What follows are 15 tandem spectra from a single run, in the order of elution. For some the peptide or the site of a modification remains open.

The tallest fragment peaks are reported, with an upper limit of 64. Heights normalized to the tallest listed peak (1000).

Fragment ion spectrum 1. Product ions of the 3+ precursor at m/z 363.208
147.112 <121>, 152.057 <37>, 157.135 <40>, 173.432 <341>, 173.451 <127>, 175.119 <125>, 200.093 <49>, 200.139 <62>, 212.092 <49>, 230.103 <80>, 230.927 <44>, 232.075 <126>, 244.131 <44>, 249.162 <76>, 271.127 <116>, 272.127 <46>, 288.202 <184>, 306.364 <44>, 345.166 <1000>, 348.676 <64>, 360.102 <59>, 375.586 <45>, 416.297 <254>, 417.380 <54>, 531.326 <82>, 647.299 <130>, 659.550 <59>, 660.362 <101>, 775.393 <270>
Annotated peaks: {"y1 +K": 147.11, "y3 +LR": 416.30, "y4 +D": 531.33, "y5 +E": 660.36, "y6 +D": 775.39, "y3-NH3^2": 200.14, "a2": 157.14, "internal-DED": 360.10}
Ranking: {"IAKDEDLRK": "95%"}
Taxon: Clostridioides difficile

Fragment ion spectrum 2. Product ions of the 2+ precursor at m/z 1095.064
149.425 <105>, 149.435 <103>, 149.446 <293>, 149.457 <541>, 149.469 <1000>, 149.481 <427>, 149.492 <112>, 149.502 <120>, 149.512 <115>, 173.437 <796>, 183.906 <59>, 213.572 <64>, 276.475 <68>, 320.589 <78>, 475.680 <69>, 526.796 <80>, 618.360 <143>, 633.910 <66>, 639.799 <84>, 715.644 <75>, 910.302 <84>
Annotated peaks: none
Ranking: none found

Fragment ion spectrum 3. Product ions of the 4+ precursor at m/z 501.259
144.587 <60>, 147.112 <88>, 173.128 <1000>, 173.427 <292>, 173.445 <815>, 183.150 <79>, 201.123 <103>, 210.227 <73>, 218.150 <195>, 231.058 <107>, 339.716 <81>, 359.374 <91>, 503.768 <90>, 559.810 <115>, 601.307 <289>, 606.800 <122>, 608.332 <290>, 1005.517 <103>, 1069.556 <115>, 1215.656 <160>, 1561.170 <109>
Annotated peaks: {"y1 +K": 147.11, "y2 +A": 218.15, "y9": 1005.52, "y10^2 +L": 559.81, "y11 +P": 1215.66, "y11^2": 608.33, "y16^3": 601.31, "b2 +TV": 201.12, "a2": 173.13}
Ranking: {"TVDDNNKPLSDKEKAEAK": "90%"}
Taxon: Clostridioides difficile

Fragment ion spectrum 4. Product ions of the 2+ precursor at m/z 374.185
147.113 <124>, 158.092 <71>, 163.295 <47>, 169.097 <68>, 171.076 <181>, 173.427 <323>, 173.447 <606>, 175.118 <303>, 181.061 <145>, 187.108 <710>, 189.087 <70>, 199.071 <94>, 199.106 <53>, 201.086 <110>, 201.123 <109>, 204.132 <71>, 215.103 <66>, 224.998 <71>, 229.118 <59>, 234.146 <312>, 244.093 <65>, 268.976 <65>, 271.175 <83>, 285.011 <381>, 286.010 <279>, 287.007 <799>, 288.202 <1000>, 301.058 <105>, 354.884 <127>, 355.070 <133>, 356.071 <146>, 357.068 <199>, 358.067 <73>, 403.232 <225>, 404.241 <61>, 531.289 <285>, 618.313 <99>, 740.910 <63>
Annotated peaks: {"y1 +R": 175.12, "y2 +L": 288.20, "y3 +D": 403.23, "y5 +GA": 531.29, "y6 +S": 618.31, "y1-NH3": 158.09, "y2-NH3": 271.18, "b2-H2O": 199.07, "a2": 189.09, "internal-GAD": 244.09}
Ranking: {"ESGADLR": "90%"}
Taxon: Clostridioides difficile

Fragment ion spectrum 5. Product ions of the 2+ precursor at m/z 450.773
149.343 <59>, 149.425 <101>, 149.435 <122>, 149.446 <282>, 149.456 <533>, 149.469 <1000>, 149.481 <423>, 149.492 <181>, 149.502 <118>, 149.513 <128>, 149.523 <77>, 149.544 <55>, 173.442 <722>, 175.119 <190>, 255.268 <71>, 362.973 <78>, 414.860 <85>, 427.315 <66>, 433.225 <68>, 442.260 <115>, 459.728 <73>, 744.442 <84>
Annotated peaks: none
Ranking: no reliable match

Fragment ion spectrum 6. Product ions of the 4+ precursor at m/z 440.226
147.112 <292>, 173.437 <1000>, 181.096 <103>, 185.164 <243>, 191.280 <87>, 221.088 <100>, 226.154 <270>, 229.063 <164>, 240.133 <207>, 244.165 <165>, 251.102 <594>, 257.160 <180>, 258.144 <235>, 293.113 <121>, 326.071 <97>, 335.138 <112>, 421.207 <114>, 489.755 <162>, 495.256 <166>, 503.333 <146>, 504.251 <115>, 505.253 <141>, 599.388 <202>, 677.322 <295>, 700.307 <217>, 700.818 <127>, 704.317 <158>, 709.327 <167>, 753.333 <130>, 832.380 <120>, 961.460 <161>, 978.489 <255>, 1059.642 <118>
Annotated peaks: {"y1 +K": 147.11, "y4 +GYQ": 495.26, "y6 +EE": 753.33, "y8 +PK": 978.49, "y8^2": 489.76, "y11^2 +EYM(+15.99)": 709.33, "y2-H2O": 257.16, "y2-NH3": 258.14, "y3-NH3": 421.21, "y8-NH3": 961.46, "y11-CH4SO^2": 677.32, "y11-H2O^2": 700.31, "y11-NH3^2": 700.82, "a2": 185.16}
Ranking: {"VLKEYM(+15.99)PKEEGYQK": "85%"}
Taxon: Clostridioides difficile

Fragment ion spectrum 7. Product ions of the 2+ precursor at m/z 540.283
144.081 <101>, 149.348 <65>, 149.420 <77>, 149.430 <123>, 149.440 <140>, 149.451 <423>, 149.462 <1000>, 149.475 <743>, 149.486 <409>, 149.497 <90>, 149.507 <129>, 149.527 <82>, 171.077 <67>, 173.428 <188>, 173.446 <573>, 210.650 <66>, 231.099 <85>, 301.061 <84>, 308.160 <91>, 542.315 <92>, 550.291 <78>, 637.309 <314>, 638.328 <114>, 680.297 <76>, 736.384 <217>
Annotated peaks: {"y5": 550.29, "y6 +S": 637.31, "y7 +V": 736.38, "b2 +ET": 231.10}
Ranking: {"ETIVSTNTSK": "85%"}
Taxon: Clostridioides difficile

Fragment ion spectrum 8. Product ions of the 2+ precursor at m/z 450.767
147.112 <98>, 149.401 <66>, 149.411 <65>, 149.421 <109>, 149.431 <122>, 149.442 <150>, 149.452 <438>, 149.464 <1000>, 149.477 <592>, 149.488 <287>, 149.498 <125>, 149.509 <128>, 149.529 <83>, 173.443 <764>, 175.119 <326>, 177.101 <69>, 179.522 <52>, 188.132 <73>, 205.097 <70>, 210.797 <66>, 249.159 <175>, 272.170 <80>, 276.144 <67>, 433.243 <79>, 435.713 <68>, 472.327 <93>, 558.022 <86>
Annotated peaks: none
Ranking: no reliable match

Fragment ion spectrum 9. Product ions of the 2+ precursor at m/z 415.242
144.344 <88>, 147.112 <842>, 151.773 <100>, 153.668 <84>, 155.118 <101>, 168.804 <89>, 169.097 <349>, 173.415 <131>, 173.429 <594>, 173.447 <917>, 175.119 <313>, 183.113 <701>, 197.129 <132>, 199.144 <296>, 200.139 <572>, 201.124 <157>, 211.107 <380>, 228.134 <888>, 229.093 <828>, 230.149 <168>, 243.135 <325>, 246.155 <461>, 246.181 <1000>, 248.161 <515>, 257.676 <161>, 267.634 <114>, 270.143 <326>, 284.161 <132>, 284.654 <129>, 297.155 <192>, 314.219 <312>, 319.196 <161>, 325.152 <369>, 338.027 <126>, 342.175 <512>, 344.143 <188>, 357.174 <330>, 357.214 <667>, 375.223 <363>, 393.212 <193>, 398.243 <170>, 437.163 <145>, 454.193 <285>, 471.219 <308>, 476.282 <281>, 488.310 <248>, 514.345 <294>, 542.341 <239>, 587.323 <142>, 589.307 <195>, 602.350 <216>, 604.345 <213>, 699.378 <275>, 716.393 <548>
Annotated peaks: {"y1 +K": 147.11, "y2 +V": 246.18, "y3 +E": 375.22, "y4 +I": 488.31, "y5 +N": 602.35, "y6 +N": 716.39, "b2 +LN": 228.13, "b3 +N": 342.18, "y3-H2O": 357.21, "b2-NH3": 211.11, "b3-NH3": 325.15, "a2": 200.14, "internal-NIE": 357.17, "internal-NNIE": 471.22}
Ranking: {"LNNIEVK": "95%"}
Taxon: Clostridioides difficile

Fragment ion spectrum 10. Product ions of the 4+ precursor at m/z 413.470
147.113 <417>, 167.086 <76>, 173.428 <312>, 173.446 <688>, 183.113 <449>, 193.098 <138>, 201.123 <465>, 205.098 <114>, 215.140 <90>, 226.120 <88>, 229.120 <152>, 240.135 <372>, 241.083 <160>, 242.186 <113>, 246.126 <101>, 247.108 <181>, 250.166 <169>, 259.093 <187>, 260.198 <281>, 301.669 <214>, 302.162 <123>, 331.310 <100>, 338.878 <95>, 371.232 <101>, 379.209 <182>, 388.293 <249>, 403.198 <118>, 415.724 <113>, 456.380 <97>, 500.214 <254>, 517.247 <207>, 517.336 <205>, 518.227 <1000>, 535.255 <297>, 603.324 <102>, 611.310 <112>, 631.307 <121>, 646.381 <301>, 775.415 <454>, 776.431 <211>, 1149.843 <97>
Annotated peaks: {"y1 +K": 147.11, "y2 +I": 260.20, "y3 +K": 388.29, "y4 +E": 517.34, "y5 +E": 646.38, "y6 +E": 775.42, "b4": 535.26, "y2-H2O": 242.19, "y4-H2O^2": 250.17, "y6-H2O^2": 379.21, "b3-NH3": 403.20, "b4-H2O": 517.25, "b4-NH3": 518.23, "b5-NH3": 631.31, "internal-DI-CO": 201.12, "internal-DI": 229.12, "internal-EE-H2O": 241.08, "internal-EE": 259.09, "internal-EKI": 371.23}
Ranking: {"QYKDIEVEEEKIK": "99%"}
Taxon: Clostridioides difficile

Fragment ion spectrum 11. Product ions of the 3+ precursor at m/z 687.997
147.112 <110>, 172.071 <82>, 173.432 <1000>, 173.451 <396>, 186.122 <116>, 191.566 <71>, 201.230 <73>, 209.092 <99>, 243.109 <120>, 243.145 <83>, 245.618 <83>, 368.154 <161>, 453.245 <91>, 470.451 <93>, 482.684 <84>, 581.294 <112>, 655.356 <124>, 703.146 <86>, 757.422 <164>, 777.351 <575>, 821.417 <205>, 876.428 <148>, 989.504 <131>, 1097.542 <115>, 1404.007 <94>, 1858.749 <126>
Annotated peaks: {"y1 +K": 147.11, "y8": 821.42, "y10 +FE": 1097.54, "b2 +NK": 243.15, "b6": 655.36, "y8-CH4SO": 757.42, "b4-NH3": 453.25}
Ranking: {"NKLNNAYM(+15.99)FEGM(+15.99)DGIGKK": "90%"}
Taxon: Clostridioides difficile

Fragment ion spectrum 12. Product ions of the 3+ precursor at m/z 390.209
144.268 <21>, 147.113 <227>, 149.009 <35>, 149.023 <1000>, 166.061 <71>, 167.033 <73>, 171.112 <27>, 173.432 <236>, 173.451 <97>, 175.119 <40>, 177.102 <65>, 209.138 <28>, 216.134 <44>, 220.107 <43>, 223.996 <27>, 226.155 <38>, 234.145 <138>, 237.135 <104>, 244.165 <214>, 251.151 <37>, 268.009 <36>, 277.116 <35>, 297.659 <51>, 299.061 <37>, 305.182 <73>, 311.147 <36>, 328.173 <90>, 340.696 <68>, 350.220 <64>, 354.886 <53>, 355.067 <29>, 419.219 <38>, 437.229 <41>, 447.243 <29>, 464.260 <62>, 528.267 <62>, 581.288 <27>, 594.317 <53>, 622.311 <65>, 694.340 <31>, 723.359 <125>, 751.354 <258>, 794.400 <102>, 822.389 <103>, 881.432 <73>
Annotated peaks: {"y1 +K": 147.11, "y2 +S": 234.15, "y3 +A": 305.18, "y5 +FE": 581.29, "y9^2": 528.27, "b2 +IG": 171.11, "y2-H2O": 216.13}
Ranking: {"IGNRFFEASK": "90%"}
Taxon: Clostridioides difficile

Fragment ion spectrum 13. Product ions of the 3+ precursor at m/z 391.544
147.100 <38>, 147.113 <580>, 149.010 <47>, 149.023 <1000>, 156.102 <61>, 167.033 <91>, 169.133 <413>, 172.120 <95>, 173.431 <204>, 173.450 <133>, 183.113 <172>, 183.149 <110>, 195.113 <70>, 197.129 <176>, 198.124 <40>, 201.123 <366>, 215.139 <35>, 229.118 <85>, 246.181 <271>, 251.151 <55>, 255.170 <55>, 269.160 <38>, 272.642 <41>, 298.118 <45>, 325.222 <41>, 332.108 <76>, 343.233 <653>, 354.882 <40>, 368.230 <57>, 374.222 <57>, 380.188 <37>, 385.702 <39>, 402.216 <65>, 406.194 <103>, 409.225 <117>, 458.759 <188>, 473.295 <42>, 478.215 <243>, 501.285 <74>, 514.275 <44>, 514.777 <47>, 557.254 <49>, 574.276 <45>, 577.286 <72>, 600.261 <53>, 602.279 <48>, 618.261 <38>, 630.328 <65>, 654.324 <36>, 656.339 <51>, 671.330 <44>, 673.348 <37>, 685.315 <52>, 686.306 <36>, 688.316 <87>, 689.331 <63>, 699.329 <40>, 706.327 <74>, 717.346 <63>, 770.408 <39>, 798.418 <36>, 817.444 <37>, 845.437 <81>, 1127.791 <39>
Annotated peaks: none
Ranking: unassigned

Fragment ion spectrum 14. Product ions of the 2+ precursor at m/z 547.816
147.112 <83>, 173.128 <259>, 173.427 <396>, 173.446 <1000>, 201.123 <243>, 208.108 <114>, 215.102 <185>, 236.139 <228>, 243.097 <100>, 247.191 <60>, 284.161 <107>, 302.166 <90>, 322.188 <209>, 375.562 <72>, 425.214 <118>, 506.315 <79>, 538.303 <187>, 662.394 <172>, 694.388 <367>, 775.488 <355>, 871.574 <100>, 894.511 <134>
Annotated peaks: none
Ranking: not identified

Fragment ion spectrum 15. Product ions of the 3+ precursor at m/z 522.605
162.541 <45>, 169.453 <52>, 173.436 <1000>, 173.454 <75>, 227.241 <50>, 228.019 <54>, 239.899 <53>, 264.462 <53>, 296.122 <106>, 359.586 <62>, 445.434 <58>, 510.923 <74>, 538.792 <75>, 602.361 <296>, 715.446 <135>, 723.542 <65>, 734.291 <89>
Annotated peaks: {"y5": 602.36, "y6 +L": 715.45, "y9^2 +DM(+15.99)V": 538.79, "b6-H2O": 734.29}
Ranking: {"QYTPDM(+15.99)VLGELRK": "90%"}
Taxon: Clostridioides difficile

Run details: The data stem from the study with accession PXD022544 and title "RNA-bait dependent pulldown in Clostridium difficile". The specimen is from Clostridioides difficile 630. Experimental condition: strain: 630; material: cell lysate; extract: RNA-bait pull-down eluate (streptavidin beads). Protein digestion was performed with trypsin. Recorded with HCD fragmentation (instrument: Orbitrap Fusion).